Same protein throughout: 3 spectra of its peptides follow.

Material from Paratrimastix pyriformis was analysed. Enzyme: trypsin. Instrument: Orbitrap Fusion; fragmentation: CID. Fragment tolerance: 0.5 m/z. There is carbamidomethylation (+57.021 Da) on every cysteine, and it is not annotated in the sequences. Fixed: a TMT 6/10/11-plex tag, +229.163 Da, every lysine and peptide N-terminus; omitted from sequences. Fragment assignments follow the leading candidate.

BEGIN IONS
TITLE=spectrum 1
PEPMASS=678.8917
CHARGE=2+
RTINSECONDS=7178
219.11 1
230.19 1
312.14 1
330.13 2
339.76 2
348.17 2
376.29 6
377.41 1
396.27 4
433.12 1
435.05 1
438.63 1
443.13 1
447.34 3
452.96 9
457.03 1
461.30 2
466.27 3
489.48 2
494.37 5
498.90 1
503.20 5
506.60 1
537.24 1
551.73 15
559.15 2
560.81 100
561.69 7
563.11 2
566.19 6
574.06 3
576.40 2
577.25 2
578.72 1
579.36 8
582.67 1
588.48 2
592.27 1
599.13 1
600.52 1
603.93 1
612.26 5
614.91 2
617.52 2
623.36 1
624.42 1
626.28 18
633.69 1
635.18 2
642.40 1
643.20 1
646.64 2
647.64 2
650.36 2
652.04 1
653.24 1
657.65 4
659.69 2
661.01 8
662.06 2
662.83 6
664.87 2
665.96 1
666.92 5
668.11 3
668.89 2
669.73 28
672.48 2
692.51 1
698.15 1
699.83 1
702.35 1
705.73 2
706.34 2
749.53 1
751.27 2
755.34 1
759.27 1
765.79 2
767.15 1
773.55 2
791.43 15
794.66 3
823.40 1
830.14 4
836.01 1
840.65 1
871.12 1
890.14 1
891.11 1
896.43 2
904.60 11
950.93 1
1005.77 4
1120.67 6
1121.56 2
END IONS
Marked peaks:
- 566.19: y5
- 466.27: b2 +HV
- 579.36: b3 +L
- 791.43: b5 +VI
- 396.27: b5++
- 904.60: b6 +L
- 1005.77: b7 +T
- 1120.67: b8 +D
- 560.81: b8++
- 626.28: b9++ +M
- 773.55: b5-H2O
- 551.73: b8-H2O++
- 452.96: b6++ or y4
- 669.73: precursor-H2O++
- 1121.56: b8 13C
Sequence: HVLVILTDMS (almost certain)

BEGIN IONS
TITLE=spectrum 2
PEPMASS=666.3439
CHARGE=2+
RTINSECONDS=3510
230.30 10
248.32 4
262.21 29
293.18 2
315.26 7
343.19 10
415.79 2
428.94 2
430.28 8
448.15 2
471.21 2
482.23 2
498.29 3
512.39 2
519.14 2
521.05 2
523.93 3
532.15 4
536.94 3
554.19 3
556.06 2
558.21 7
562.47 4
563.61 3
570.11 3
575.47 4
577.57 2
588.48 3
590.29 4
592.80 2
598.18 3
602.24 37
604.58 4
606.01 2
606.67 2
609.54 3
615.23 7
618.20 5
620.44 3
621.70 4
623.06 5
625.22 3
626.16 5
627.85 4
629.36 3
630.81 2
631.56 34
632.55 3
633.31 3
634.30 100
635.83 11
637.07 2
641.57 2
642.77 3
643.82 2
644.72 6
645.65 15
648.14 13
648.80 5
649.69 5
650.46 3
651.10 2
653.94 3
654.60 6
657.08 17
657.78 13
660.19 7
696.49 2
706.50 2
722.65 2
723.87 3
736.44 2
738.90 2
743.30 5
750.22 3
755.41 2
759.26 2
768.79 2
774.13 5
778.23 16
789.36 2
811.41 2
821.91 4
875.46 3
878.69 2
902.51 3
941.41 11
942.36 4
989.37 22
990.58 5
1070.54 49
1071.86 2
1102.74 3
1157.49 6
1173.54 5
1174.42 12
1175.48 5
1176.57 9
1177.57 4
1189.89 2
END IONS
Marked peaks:
- 262.21: y2 +SR
- 554.19: y4 +YE
- 989.37: y8
- 343.19: b1 +I
- 430.28: b2 +S
- 558.21: b3 +Q
- 615.23: b4 +G
- 778.23: b5 +Y
- 941.41: b6 +Y
- 1070.54: b7 +E
- 1157.49: b8 +S
- 598.18: b4-NH3
- 315.26: a1
- 657.08: precursor-H2O++
- 942.36: b6 13C
Sequence: ISQGYYESR (almost certain)

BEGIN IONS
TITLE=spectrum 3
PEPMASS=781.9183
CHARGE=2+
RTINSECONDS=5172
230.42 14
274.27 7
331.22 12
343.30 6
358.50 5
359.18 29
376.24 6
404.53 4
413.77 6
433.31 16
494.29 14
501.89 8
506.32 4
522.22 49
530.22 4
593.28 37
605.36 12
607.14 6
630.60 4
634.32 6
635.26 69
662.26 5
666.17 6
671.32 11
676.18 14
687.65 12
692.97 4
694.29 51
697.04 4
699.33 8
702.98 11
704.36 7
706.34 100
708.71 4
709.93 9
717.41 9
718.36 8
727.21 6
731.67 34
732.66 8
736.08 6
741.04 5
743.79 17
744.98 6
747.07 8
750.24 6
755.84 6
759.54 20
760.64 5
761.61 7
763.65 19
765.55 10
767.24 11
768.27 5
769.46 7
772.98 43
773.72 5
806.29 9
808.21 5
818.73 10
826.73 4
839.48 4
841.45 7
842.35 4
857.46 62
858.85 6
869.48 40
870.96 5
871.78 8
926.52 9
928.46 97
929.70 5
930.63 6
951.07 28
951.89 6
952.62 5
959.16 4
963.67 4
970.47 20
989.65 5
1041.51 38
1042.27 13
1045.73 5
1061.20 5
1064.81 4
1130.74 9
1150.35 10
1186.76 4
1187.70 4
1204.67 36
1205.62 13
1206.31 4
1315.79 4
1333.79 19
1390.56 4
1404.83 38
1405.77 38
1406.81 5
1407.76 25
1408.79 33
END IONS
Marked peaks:
- 376.24: y1 +K
- 433.31: y2 +G
- 593.28: y3 +C
- 694.29: y4 +T
- 857.46: y5 +Y
- 928.46: y6 +A
- 1041.51: y7 +L
- 1204.67: y8 +Y
- 359.18: b1 +E
- 522.22: b2 +Y
- 635.26: b3 +L
- 706.34: b4 +A
- 869.48: b5 +Y
- 970.47: b6 +T
- 839.48: y5-H2O
- 331.22: a1
- 494.29: a2
- 841.45: a5
- 772.98: precursor-H2O++
- 1205.62: y8 13C
Sequence: EYLAYTCGK (almost certain)

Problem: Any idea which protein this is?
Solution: Vacuolar proton pump subunit B (PAPYR_10012, A0ABQ8U8N5).

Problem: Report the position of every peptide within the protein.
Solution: EYLAYTCGK (240-248), HVLVILTDMS (249-258), ISQGYYESR (420-428).

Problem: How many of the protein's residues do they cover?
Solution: In residues: 28 of 470, or 6%.